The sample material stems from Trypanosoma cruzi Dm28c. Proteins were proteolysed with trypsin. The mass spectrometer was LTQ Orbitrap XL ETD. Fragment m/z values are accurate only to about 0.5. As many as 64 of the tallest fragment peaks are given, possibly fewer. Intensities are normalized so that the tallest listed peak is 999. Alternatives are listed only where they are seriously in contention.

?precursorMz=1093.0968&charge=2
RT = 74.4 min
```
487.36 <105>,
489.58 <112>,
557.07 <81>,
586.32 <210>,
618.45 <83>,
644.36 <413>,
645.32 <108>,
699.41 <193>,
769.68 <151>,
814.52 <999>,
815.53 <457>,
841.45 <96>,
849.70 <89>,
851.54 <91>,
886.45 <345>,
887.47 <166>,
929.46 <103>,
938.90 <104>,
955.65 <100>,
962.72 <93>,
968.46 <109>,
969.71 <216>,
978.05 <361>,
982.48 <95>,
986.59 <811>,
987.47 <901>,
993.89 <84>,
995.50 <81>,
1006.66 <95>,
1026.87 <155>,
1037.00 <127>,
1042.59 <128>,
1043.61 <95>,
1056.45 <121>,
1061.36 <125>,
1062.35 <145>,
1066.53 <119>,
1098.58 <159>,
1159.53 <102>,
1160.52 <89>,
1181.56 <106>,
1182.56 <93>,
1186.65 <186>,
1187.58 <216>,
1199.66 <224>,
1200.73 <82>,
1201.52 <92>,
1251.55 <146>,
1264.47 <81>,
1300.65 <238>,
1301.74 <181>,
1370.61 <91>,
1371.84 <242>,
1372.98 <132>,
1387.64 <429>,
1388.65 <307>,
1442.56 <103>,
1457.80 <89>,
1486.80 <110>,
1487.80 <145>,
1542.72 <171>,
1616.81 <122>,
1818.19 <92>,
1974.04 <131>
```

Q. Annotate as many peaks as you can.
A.
y5	644.36
y5 isotope	645.32
b6	699.41
y7	814.52
y7 isotope	815.53
y8	929.46
y9-H2O	968.46
y18-H2O++	978.05
b9-NH3	982.48
y9	986.59
y18++	987.47
y19++	1037.00
b10	1098.58
b11-H2O	1181.56
b11-H2O isotope	1182.56
y11	1186.65
b11	1199.66
b11 isotope	1200.73
y12	1300.65
y12 isotope	1301.74
b13	1371.84
b13 isotope	1372.98
y13	1387.64
y13 isotope	1388.65
y14	1486.80

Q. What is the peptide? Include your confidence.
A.
- IVPIFEVSNVTGDGIQDLIR, very high, 99%